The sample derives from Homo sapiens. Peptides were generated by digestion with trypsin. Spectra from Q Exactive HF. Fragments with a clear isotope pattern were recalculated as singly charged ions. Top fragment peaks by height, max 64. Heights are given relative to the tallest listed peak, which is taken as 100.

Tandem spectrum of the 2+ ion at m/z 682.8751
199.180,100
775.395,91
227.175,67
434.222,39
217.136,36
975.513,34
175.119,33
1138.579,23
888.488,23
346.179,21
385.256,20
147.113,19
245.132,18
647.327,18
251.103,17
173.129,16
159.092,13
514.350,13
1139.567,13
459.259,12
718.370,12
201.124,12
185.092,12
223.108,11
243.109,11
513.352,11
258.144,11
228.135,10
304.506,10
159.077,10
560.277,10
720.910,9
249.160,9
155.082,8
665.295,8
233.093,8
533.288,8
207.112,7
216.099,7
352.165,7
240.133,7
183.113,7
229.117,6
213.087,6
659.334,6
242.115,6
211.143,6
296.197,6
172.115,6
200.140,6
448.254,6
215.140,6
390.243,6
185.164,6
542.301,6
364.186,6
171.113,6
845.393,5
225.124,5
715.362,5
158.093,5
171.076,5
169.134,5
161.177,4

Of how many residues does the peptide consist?
13 residues in total.

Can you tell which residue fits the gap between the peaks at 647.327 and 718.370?
The interval measures 71.043 and matches alanine (A), residue mass 71.037.

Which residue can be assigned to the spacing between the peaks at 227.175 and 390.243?
The difference is 163.068, which corresponds to tyrosine (Y), residue mass 163.063.

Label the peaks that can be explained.
a2 199.180
y8 775.395
b2 227.175
y4 434.222
y10 975.513
y11 1138.579
y9 888.488
int(LYS-H2O) 346.179
y1 147.113
y6 647.327
int(YS) 251.103
int(SI-CO) 173.129
b4-H2O 459.259
y7 718.370
int(SI) 201.124
int(YS-CO) 223.108
int(GAN) 243.109
y2-H2O 258.144
int(SA) 159.077
int(YS-H2O) 233.093
y5 533.288
int(SI-H2O) 183.113
b3 390.243
int(LYS) 364.186
int(IG) 171.113

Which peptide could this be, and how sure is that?
LLYSIGANVSAEK (0.99)

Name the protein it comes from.
von Willebrand factor A domain-containing protein 8 (VWA8, A3KMH1), residues 277 to 289.

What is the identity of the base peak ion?
m/z 199.180 corresponds to a2, i.e. the first 2 residues (LL), charge 1+, minus CO.

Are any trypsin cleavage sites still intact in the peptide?
Count: 0.

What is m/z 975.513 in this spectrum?
The peak at m/z 975.513 is y10: the last 10 residues (SIGANVSAEK), charge 1+.